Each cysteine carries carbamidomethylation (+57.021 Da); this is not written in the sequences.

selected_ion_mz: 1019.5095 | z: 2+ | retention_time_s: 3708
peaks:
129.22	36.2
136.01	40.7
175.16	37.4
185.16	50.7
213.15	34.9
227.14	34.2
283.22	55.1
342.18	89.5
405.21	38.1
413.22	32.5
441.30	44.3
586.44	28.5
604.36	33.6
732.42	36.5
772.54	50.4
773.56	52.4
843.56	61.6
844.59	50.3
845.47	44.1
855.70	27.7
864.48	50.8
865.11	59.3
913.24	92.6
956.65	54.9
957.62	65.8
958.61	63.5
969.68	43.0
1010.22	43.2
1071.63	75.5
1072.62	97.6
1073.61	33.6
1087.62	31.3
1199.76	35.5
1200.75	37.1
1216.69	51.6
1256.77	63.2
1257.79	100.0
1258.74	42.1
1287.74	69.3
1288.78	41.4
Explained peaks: 604.36 is y5 | 732.42 is y6 | 958.61 is y8 | 1087.62 is y9 | 1216.69 is y10 | 1287.74 is y11 | 864.48 is y15^2+ | 129.22 is y1-H2O | 586.44 is y5-H2O | 855.70 is y15-H2O^2+ | 283.22 is a2 | 1010.22 is prec-H2O^2+ | 136.01 is imm. Y | 1288.78 is y11 iso1
Sequence: FYPEDVAEELIQNNTKK
How sure: almost certain
Mass error: -0.5 ppm
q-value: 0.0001
From protein: FERM domain-containing protein (A0A913X903)
Location: 84-100
Species: Exaiptasia diaphana
Neutral mass: 2037.004 Da
Order taken from the database: F1-Y2, P3-V6, N13-K17

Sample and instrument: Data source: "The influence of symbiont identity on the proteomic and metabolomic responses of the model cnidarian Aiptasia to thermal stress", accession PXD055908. Biological source: Exaiptasia diaphana. The sample: material: host tissue fraction (symbionts removed). The proteins were cleaved with trypsin. Note that the data were acquired on Orbitrap Fusion Lumos with HCD fragmentation. MS2 resolution: low (0.5 m/z tolerance).